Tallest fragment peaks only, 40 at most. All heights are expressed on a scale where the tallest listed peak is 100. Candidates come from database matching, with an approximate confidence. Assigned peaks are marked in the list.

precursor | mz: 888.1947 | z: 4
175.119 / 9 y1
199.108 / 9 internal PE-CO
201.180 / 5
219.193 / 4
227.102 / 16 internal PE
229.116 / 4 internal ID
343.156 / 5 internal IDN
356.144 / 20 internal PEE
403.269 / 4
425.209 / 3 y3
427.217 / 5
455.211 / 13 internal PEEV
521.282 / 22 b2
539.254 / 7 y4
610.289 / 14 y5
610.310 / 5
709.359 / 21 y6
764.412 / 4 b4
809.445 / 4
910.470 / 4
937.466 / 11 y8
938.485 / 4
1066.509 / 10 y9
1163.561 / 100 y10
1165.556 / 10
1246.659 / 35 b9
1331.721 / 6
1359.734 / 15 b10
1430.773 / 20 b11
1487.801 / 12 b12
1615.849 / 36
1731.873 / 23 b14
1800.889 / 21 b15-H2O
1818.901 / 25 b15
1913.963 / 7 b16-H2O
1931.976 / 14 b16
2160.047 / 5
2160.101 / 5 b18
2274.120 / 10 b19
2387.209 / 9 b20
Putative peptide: [iTRAQ8plex]-TDSRPSIANLAGEN[Deamidated]SIIDNLPEEVVANSYR
Confidence in the match: medium, 80%

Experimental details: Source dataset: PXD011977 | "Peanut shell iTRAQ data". Source organism: Arachis hypogaea. Recorded for this sample: run type: fraction series; material: shell; extract: high-pH reversed-phase peptide fraction; itraq channels: mixed treatment conditions. Protein cleavage by trypsin. Data acquired on TripleTOF 5600.